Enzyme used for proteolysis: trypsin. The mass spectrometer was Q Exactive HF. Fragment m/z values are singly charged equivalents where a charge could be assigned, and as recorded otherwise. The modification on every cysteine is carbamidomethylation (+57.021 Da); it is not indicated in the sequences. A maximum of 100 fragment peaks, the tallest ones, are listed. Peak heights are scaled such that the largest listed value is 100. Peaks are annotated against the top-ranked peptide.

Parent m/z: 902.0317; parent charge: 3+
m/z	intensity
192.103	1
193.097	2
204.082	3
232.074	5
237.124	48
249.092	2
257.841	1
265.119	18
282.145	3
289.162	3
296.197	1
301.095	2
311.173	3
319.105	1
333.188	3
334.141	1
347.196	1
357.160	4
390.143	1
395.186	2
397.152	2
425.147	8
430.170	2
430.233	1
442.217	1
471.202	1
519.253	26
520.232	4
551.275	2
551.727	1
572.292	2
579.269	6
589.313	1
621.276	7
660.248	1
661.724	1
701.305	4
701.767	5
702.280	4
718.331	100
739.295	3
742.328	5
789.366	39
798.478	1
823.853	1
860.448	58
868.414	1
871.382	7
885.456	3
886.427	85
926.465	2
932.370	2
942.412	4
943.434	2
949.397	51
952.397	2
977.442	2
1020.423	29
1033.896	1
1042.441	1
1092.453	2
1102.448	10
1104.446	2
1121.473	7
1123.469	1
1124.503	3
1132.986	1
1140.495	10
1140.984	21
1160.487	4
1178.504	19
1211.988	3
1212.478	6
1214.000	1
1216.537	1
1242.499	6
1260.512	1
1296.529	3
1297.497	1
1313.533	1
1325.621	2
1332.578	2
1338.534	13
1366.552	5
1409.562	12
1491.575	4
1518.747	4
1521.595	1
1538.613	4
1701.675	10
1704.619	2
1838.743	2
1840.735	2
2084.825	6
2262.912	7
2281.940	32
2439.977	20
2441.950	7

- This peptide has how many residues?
  Its length is 23 residues.

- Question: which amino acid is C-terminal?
  R, arginine.

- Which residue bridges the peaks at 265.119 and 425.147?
  The peaks are 160.028 apart, matching cysteine (C) with carbamidomethylation with residue mass 160.031.

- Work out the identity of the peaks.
  289.162,y2 +NR
520.232,y4 +CA
718.331,y6 +PT
789.366,y7 +A
395.186,y7²⁺
949.397,y8 +C
1020.423,y9 +A
1121.473,y10 +T
1178.504,y11 +G
1338.534,y12 +C
1409.562,y13 +A
1538.613,y14 +E
1701.675,y15 +Y
1838.743,y16 +H
2439.977,y21
265.119,b2 +TY
425.147,b3 +C
621.276,b5 +PV
1366.552,b11
701.305,y6-NH3
932.370,y8-NH3
1104.446,y10-NH3
1160.487,y11-H2O
1521.595,y14-NH3
2262.912,y20-NH3
1211.988,y21-NH3²⁺
1033.896,b18-NH3²⁺
237.124,a2
397.152,a3
232.074,internal AC
301.095,internal CGT-H2O
311.173,internal PVN
319.105,internal CGT
357.160,internal CPV
390.143,internal ACGT
430.170,internal HYE
471.202,internal CPVN
579.269,internal PVNMH
742.328,internal PVNMHY

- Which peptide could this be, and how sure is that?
  TYCPVNMHYEACGTACAPTCANR
Chance of being right: 99%
Runners-up: -

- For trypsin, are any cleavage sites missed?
  No.

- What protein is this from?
  IgGFc-binding protein (si:dkey-65b12.6, A0A8M6YYG1), residues 2499 to 2521.